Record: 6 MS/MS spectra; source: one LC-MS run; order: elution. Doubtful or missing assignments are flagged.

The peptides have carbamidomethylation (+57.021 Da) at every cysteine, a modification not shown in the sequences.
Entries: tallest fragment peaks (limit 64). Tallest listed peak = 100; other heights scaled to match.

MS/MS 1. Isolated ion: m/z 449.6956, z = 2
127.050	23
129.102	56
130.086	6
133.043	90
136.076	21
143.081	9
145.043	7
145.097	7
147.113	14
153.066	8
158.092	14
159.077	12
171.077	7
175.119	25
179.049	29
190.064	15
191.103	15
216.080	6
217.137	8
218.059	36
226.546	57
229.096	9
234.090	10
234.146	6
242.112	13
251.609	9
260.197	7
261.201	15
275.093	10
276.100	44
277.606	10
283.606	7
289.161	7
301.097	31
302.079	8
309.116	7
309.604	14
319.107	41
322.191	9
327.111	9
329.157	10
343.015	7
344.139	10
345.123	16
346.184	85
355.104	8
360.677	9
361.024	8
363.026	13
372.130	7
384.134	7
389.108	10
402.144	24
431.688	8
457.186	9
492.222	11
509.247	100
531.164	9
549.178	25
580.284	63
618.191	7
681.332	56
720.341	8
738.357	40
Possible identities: no peptide assigned

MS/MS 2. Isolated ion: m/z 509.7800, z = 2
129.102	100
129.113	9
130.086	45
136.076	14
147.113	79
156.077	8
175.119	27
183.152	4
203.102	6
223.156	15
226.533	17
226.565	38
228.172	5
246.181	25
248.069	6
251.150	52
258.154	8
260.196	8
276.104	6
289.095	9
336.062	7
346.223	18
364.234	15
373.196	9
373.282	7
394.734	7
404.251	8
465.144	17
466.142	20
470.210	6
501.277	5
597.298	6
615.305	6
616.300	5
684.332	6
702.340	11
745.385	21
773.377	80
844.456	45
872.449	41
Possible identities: no peptide assigned

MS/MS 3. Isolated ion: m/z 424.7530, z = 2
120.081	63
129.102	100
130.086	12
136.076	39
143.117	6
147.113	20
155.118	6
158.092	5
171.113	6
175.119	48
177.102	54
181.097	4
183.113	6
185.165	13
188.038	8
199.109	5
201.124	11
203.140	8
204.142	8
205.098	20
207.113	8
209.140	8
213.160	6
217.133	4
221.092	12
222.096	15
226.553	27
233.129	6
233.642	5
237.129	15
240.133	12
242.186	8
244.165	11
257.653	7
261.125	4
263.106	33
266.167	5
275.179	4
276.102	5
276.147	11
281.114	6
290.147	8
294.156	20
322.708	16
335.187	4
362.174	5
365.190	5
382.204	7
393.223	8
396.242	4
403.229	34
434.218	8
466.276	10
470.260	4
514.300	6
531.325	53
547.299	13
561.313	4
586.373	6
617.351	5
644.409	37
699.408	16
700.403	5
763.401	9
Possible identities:
1. GFLKIDR [95%]
Precursor mass error: -0.2 ppm
Cleavages seen: 6 of 6
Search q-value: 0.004
Source protein: Peptidase family protein (Ferpe_1936, H9UEP2)
Protein positions: 77-83
Protein's organism: Fervidobacterium pennivorans
Identified fragments: 120.081: F immonium | 177.102: a2 | 531.325: y4 | 175.119: y1 | 644.409: y5 | 403.229: y3 | 205.098: b2 | 322.708: y5^2 | 290.147: y2 | 257.653: y4-NH3^2 | 514.300: y4-NH3 | 266.167: y4^2 | 158.092: y1-NH3 | 396.242: y6^2

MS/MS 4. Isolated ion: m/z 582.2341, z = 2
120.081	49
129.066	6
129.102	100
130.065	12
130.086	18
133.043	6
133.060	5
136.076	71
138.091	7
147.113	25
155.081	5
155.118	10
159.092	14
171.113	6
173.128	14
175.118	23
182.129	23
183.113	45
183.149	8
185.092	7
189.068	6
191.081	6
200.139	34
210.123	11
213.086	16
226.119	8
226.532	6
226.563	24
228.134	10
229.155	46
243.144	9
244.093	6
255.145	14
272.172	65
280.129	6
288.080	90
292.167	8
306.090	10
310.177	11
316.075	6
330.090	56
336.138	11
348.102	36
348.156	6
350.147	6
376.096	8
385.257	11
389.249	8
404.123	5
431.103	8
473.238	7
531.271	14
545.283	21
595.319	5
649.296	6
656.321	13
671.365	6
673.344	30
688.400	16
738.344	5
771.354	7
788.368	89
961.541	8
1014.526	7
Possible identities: unidentified

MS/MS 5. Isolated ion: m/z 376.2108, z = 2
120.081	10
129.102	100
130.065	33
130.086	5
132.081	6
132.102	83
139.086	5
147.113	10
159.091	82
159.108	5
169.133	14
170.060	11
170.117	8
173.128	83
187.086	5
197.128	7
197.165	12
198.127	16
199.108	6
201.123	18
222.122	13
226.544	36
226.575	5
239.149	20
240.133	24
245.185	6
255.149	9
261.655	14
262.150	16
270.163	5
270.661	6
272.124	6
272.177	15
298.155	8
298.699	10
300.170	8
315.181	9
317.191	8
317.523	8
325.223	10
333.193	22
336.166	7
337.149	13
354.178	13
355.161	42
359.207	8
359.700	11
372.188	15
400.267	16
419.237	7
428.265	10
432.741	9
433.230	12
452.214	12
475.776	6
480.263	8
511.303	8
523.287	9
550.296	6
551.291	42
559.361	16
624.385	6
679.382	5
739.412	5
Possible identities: no peptide assigned

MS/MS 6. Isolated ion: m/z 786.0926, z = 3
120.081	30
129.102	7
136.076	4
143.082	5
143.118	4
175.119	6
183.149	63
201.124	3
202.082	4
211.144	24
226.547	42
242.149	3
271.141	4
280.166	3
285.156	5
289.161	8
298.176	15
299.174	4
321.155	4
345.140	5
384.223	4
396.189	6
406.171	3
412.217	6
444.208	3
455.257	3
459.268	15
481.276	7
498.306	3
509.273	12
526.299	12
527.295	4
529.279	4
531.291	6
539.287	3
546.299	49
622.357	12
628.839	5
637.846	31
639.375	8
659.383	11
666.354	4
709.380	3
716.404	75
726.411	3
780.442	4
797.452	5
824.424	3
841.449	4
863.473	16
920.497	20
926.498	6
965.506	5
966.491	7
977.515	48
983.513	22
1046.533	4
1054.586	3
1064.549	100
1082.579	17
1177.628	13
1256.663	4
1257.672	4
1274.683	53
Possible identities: no confident match

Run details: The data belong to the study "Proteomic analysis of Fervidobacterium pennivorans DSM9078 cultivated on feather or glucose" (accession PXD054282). Source species: Fervidobacterium pennivorans DSM 9078. Sample conditions: strain: DSM 9078; genome: CP003260. Protease for the digest: trypsin. For these measurements the instrument was Orbitrap Exploris 480.